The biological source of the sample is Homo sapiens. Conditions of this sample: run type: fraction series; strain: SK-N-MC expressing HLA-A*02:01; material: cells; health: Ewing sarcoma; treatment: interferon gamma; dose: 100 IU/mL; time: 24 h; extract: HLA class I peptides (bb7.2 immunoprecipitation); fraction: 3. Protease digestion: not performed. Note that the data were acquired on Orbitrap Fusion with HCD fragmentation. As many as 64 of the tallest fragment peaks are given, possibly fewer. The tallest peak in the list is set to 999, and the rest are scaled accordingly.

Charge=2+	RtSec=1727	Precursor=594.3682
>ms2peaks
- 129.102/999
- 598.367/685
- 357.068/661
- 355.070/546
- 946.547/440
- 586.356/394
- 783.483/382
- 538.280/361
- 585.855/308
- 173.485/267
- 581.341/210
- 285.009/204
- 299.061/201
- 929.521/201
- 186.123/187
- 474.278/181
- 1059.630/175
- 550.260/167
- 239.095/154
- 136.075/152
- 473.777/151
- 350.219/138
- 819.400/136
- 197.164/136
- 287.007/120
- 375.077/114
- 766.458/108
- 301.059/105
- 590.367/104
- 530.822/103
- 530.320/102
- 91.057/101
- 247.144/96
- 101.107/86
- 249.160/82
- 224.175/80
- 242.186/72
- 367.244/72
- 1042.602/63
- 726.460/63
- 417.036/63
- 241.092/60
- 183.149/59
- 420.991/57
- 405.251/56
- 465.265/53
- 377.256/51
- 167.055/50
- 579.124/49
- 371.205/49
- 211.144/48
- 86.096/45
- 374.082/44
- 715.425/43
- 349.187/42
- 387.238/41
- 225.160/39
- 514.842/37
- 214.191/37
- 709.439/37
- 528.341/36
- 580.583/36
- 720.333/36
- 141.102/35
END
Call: KLYGKPIRVN 99%
Elemental formula: C55H94N16O13; Calculated mass: 1186.7186 Da; Precursor neutral mass: 1186.722 Da; Order not shown by the fragments: P6-V9
Identified fragments:
598.367 → y5
726.460 → y6
783.483 → y7
946.547 → y8
473.777 → y8(2+)
1059.630 → y9
530.320 → y9(2+)
242.186 → b2
405.251 → b3
590.367 → b5
528.341 → b9(2+)
371.205 → y3-17
581.341 → y5-17
709.439 → y6-17
766.458 → y7-17
929.521 → y8-17
465.265 → y8-17(2+)
1042.602 → y9-17
224.175 → b2-18
225.160 → b2-17
387.238 → b3-18
101.107 → a1
214.191 → a2
377.256 → a3
585.855 → parent-17(2+)
349.187 → internal YGK
367.244 → internal PIR
86.096 → immonium L/I
136.075 → immonium Y
474.278 → y8(2+)+i
530.822 → y9(2+)+i
586.356 → parent-17(2+)+i